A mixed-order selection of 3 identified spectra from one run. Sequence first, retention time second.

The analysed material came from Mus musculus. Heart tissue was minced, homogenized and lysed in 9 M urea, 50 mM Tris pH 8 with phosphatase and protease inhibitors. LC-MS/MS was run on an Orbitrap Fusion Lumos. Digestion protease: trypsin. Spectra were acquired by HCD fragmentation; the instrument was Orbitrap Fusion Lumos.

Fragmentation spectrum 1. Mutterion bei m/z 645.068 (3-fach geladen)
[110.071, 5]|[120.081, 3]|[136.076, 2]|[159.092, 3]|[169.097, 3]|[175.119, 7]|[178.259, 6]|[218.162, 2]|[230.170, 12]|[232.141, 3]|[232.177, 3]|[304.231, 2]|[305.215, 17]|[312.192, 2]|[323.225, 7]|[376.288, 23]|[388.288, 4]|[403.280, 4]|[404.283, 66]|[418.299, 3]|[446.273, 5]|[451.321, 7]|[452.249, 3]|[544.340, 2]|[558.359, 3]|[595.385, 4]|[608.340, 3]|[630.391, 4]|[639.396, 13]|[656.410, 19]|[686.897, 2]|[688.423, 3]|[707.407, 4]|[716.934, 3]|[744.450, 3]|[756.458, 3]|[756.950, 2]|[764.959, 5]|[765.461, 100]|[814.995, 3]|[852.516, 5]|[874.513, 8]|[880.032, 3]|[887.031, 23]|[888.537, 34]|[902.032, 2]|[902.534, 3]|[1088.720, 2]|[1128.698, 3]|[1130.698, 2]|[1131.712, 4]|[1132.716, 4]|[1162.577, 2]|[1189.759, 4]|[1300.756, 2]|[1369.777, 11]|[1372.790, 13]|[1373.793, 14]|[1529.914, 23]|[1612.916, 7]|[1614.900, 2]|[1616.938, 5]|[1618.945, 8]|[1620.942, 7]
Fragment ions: y1 +R 175.119, y2 +G 232.141, y4 +TI 446.273, y6 +PI 656.410, y7 +K[TMTpro] 1088.720, y8 +T 1189.759, y8++ 595.385, y9++ +W 688.423, y10++ +G 716.934, y11 +P 1529.914, y11++ 765.461, b1 +[TMTpro]-V 404.283, b3 +PG 558.359, b6++ +WTK[TMTpro] 639.396, y11-H2O++ 756.458, y11-NH3++ 756.950, b6-H2O++ 630.391, a1 376.288, internal PIT 312.192, internal PGWTK[TMTpro] 874.513, Imm-W 159.092, whole tag 305.215
What it could be:
* [TMTpro]-VPGWTK[TMTpro]PITIGR | very high, 99%
Eluted at 64.8 min

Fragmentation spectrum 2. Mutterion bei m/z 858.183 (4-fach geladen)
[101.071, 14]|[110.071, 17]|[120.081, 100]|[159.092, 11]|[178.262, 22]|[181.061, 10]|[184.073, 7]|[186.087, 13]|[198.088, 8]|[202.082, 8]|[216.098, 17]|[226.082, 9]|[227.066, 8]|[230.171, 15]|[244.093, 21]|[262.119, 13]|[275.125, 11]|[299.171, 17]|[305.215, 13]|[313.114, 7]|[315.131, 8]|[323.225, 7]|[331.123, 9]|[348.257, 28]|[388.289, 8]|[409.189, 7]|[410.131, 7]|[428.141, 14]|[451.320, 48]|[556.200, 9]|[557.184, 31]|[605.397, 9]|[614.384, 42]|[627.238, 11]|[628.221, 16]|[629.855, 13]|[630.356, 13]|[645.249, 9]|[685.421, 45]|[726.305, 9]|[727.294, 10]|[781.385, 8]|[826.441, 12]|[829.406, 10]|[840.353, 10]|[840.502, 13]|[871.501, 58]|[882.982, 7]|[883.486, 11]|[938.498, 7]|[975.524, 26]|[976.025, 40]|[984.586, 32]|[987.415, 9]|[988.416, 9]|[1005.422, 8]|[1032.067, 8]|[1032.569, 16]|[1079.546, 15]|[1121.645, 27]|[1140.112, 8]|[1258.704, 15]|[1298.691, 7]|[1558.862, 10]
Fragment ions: y1 +K[TMTpro] 451.320, y2 +Y 614.384, y3 +A 685.421, y4 +W 871.501, y5 +L 984.586, y6 +H 1121.645, y7 +H 1258.704, y7++ 629.855, y10++ +YMV 826.441, y11++ +L 882.982, y13++ +GQ 975.524, y14++ +I 1032.067, b2 +QD 244.093, b3 +S 331.123, b6 +NEA 645.249, b10 1005.422, y12-NH3++ 938.498, b2-H2O 226.082, b2-NH3 227.066, b3-H2O 313.114, b4-NH3 428.141, b5-H2O 556.200, b5-NH3 557.184, b6-H2O 627.238, b6-NH3 628.221, b7-H2O 726.305, b7-NH3 727.294, b9-H2O 840.353, b10-H2O 987.415, a1 101.071, a2 216.098, internal SN-H2O 184.073, internal GQ 186.087, internal SN 202.082, internal GGF 262.119, internal HH 275.125, internal QIG 299.171, internal NEA 315.131, internal GGFF 409.189, Imm-H 110.071, Imm-F 120.081, Imm-W 159.092, whole tag 305.215, y7++ M+1 630.356, y11++ M+1 883.486, y13++ M+1 976.025, b10-H2O M+1 988.416, y14++ M+1 1032.569
What it could be:
* QDSNEAVGGFFSQIGQLYMVHHLWAYK[TMTpro] | very high, 99%
Eluted at 107.5 min

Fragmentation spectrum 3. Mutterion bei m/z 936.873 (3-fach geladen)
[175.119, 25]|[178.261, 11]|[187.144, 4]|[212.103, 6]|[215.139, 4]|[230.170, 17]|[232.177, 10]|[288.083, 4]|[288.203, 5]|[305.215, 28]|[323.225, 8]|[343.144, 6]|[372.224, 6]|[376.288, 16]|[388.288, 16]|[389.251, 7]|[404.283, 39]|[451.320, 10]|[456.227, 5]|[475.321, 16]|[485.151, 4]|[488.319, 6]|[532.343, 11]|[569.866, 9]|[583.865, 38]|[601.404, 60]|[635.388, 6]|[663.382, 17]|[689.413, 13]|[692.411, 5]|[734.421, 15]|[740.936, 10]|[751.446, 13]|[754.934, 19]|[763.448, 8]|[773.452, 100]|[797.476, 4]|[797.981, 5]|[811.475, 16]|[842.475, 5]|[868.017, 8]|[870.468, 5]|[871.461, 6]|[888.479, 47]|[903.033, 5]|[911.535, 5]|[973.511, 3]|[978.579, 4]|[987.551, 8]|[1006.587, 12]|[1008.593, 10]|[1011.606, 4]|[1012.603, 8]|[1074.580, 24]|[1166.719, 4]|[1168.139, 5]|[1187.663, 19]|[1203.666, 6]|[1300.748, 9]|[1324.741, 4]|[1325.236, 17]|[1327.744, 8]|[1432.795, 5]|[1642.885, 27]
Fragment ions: y1 +R 175.119, y2 +I 288.203, y3 +T 389.251, y4 +V 488.319, y5 +L 601.404, y7 +GD 773.452, y8 +N[Deamidated] 888.479, y9 +V 987.551, y10 +S 1074.580, y11 +I 1187.663, y12 +I 1300.748, y15 +PNM 1642.885, b1 +[TMTpro]-V 404.283, b2 +A 475.321, b3 +G 532.343, b4 +M 663.382, b5 +A 734.421, b6 +K[TMTpro] 1166.719, b6++ 583.865, b8++ +PN 689.413, b9++ +M 754.934, b10++ +I 811.475, b11++ +I 868.017, b12++ +S 911.535, y3-NH3 372.224, y8-H2O 870.468, y8-NH3 871.461, a1 376.288, a4 635.388, internal TI-CO 187.144, internal PN 212.103, internal TI 215.139, internal N[Deamidated]GD 288.083, internal PNM 343.144, internal PNMI 456.227, internal GMAK[TMTpro] 692.411, whole tag 305.215
What it could be:
* [TMTpro]-VAGMAK[TMTpro]PNMIISVN[Deamidated]GDLVTIR | very high, 99%
Eluted at 85.4 min